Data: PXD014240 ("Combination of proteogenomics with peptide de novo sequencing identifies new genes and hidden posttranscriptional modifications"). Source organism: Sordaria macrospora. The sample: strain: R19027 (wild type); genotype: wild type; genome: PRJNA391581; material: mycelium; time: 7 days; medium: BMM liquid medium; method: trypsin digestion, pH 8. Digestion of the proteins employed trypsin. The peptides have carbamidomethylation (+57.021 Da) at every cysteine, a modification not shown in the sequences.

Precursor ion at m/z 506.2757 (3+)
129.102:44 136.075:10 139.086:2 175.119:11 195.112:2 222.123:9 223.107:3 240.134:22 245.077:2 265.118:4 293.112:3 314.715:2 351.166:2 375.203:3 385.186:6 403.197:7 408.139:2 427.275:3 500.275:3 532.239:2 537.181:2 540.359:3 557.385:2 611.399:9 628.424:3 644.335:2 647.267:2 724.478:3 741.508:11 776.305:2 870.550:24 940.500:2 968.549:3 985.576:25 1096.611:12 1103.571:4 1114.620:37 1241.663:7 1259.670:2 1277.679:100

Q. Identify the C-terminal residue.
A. Arginine [R].

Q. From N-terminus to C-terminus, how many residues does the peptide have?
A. 12 amino acid residues.

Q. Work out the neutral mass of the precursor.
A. 1515.805 Da, from (m/z − 1.00728) × 3.

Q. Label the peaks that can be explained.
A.
136.075,immonium Y
175.119,y1
222.123,b2-H2O
223.107,b2-NH3
240.134,b2
245.077,internal-ED
265.118,internal-YE-CO
293.112,internal-YE
314.715,y5++
375.203,a3
385.186,b3-H2O
403.197,b3
408.139,internal-YED
427.275,y3-NH3
500.275,parent-H2O+++
532.239,b4
537.181,internal-YEDE
540.359,y4-NH3
557.385,y4
611.399,y5-NH3
628.424,y5
647.267,b5
724.478,y6-NH3
741.508,y6
776.305,b6
870.550,y7
968.549,y8-NH3
985.576,y8
1096.611,y9-H2O
1114.620,y9
1259.670,y10-H2O
1277.679,y10

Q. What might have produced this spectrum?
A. (pyro)-QKYEDEIALLRR [almost certain, 99%]

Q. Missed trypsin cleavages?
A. Total missed: 2 (after K2 and R11).

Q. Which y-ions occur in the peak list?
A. y1, y4, y5, y6, y7, y8, y9 and y10.

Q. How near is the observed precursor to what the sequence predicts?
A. The m/z should be 506.2755 in theory, so the error is +0.5 ppm.